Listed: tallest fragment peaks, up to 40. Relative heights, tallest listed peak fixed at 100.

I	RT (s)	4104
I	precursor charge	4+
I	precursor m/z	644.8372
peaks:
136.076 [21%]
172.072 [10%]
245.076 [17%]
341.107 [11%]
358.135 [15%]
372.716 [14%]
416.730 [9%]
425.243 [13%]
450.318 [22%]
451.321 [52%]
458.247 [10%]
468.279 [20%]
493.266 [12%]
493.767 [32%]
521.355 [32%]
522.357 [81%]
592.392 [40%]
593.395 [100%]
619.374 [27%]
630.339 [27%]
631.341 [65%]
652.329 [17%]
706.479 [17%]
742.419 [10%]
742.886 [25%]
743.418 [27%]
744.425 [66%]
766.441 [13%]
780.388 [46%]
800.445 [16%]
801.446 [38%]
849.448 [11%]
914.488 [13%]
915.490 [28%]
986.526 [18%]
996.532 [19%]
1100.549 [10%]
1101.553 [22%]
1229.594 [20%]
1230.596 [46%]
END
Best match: (tmtpro)-TMDAGVNVSSLSWDSDK(tmtpro)R (tentative)
Measured neutral mass: 2575.320 Da
Peak identities:
652.329,b3
742.886,y10++
780.388,b5
849.448,y12++

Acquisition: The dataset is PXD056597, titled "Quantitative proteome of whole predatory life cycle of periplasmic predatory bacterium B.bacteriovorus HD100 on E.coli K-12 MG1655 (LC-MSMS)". The sample comes from Bdellovibrio bacteriovorus HD100. Conditions of this sample: strain: HD100 and K-12 MG1655; material: cell pellet; genotype: wild type; medium: Ca/HEPES buffer. Digestion of the proteins employed trypsin. The measurements were made on Orbitrap Fusion Lumos.